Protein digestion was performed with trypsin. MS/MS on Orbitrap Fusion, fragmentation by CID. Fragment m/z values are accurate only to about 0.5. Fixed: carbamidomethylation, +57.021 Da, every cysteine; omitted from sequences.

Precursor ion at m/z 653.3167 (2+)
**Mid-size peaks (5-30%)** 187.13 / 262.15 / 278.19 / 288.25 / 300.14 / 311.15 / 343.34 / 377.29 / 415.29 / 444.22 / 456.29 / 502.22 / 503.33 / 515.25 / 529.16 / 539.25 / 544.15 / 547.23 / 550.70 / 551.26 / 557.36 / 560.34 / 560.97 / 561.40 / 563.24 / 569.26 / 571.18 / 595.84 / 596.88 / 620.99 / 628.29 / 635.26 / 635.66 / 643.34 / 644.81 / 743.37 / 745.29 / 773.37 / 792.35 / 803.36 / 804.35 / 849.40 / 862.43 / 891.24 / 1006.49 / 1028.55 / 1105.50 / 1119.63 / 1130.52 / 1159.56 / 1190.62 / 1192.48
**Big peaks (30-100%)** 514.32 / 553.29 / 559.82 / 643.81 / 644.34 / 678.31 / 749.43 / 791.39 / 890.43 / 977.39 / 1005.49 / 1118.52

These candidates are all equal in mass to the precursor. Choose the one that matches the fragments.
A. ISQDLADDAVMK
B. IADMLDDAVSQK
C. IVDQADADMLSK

The answer is A.

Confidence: firm, 99%
Fragment ions:
749.43	y7
644.34	precursor-H2O^2
553.29	y10^2
977.39	y9
678.31	y6
444.22	b4
862.43	y8
563.24	y5
557.36	b5
596.88	y11^2
628.29	b6
278.19	y2
1159.56	b11
539.25	b5-H2O
377.29	y3
1105.50	y10
311.15	b3-H2O
1028.55	b10
743.37	b7
529.16	a5
1192.48	y11